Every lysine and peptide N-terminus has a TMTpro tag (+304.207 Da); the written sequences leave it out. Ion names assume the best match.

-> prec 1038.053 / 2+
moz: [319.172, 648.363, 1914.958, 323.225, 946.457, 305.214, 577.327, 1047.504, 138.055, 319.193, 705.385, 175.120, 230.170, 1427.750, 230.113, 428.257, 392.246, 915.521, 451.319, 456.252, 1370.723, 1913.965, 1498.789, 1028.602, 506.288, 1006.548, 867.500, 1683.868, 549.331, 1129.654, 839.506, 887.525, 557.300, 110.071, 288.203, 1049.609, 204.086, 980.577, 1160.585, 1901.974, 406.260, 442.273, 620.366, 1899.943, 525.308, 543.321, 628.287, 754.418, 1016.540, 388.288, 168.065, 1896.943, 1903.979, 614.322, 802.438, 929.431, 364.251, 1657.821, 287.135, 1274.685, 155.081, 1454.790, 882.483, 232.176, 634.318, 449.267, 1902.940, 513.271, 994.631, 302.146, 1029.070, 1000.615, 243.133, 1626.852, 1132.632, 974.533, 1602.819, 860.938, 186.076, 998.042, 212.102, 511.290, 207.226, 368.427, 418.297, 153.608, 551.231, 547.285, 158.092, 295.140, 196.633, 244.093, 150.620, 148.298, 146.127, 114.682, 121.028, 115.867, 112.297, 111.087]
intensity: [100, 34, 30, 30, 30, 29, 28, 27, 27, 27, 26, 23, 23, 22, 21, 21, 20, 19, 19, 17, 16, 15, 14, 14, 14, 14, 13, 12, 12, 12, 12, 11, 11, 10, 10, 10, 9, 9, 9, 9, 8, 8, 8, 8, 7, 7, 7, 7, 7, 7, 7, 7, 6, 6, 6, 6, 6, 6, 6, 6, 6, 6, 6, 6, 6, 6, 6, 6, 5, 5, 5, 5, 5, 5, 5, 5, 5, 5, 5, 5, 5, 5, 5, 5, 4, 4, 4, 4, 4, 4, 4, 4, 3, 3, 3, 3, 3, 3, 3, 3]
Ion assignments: 175.120 -> y1 | 319.172 -> y3 | 547.285 -> y5 | 634.318 -> y6 | 946.457 -> y9 | 1047.504 -> y10 | 1160.585 -> y11 | 1370.723 -> y13 | 1427.750 -> y14 | 1498.789 -> y15 | 1626.852 -> y17 | 1683.868 -> y18 | 392.246 -> b1 | 449.267 -> b2 | 506.288 -> b3 | 577.327 -> b4 | 648.363 -> b5 | 705.385 -> b6 | 802.438 -> b7 | 915.521 -> b8 | 1028.602 -> b9 | 1129.654 -> b10 | 158.092 -> y1-NH3 | 302.146 -> y3-NH3 | 929.431 -> y9-NH3 | 364.251 -> a1 | 549.331 -> a4 | 620.366 -> a5 | 887.525 -> a8 | 1000.615 -> a9 | 155.081 -> int GP | 305.214 -> tag ion
Ranking: {"SGGAAGPLLTPSQSLDGSR": 0.99}
PTMs: only the fixed ones
Formula: C81[13C]7H148N24[15N]2O31
Bonds covered: 14 of 18
Source protein: BTB/POZ domain-containing protein KCTD12 (Kctd12, Q6WVG3)
Measured neutral mass: 2074.091 Da

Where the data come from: The specimen is from Mus musculus. Sample details: strain: C57BL/6J; genotype: wild type; mixed in run: ages 6, 15, 24 and 30 months. Proteolysis was carried out with trypsin. The peptides were measured on Orbitrap Fusion Lumos.